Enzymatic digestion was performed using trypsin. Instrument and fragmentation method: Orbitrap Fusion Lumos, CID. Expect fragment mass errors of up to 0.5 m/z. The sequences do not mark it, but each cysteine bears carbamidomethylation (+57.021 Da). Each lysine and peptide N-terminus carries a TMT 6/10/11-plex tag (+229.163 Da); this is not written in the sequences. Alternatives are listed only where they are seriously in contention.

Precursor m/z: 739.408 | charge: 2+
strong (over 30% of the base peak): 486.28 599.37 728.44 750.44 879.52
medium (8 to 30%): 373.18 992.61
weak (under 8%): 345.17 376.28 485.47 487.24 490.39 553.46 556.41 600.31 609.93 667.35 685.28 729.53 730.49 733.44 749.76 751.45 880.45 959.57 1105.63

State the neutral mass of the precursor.
1476.801 Da, obtained as 2 × (m/z − 1.00728).

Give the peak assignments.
[(376.28, "y1"), (486.28, "b2"), (599.37, "b3"), (600.31, "b3 M+1"), (728.44, "b4"), (729.53, "b4 M+1"), (730.49, "prec-H2O^2+"), (750.44, "y4"), (751.45, "y4 M+1"), (879.52, "y5"), (880.45, "y5 M+1"), (992.61, "y6")]

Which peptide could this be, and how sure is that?
QQLEDMQK (0.95)

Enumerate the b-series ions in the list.
b2, b3 and b4.

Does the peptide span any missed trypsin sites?
There are none.

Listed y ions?
y1, y4, y5 and y6.